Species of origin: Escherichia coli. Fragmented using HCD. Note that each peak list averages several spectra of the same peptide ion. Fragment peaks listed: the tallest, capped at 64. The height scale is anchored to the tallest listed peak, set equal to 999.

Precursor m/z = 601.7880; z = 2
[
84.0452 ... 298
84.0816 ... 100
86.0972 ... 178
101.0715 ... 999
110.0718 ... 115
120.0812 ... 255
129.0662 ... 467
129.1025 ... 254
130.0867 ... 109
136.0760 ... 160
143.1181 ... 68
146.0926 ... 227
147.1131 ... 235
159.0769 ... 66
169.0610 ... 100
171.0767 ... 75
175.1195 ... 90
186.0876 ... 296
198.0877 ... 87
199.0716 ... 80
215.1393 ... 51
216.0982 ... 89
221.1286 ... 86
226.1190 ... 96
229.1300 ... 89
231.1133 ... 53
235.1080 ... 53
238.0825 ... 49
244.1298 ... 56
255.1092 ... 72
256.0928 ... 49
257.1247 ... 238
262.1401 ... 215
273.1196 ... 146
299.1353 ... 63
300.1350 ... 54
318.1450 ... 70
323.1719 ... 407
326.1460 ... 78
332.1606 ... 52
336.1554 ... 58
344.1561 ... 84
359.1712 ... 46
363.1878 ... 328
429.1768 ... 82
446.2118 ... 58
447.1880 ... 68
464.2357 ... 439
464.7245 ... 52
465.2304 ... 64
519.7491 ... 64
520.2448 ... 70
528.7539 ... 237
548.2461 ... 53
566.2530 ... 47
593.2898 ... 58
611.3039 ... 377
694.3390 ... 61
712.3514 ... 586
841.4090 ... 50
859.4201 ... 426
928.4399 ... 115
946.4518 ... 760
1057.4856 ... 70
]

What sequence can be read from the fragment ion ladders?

A precursor at m/z 601.7880 with charge 2+ means a neutral mass of 1201.561 Da.

y series, read from the C-terminus, starting from water plus a proton (19.018):
y1 147.1131: +128.0953 = K
y2 262.1401: +115.0270 = D
y3 363.1878: +101.0477 = T
y4 464.2357: +101.0479 = T
y5 611.3039: +147.0682 = F
y6 712.3514: +101.0475 = T
y7 859.4201: +147.0687 = F
y8 946.4518: +87.0317 = S
The gap from the last y ion to the whole peptide (MH+) is 256.12, which corresponds to a mass that would fit Q + Q

The b-ion series, read from the N-terminus, with a start of 1.007 (one proton):
b 129.0662: +128.0589 = a gap that could be Q, or A + G
b 257.1247: +128.0585 = Q
b 344.1561: +87.0314 = S

What the steps support is <gap 128.0589>QSFTFTTDK; they leave the rest open.

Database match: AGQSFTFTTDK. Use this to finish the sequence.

- AG: calculated 128.059, observed 128.0589
Its calculated mass is 1201.562 Da, and the precursor gives 1201.561.

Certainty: 99%
Fragment annotation:
* 84.05 = imm Q-NH3
* 84.08 = imm K-NH3
* 101.07 = a2
* 120.08 = imm F
* 129.07 = b2
* 129.10 = y1-H2O
* 130.09 = y1-NH3
* 147.11 = y1
* 186.09 = int GQ
* 198.09 = int QS-H2O
* 216.10 = int QS
* 229.13 = a3
* 235.11 = int SF
* 244.13 = y2-H2O
* 255.11 = int GQS-H2O
* 257.12 = b3
* 262.14 = y2
* 273.12 = int GQS
* 318.15 = int SFT-H2O
* 326.15 = b4-H2O
* 336.16 = int SFT
* 344.16 = b4
* 363.19 = y3
* 464.24 = y4
* 464.72 = y8-H2O++
* 528.75 = y9-H2O++
* 611.30 = y5
* 694.34 = y6-H2O
* 712.35 = y6
* 841.41 = y7-H2O
* 859.42 = y7
* 928.44 = y8-H2O
* 946.45 = y8
* 1057.49 = y9-NH3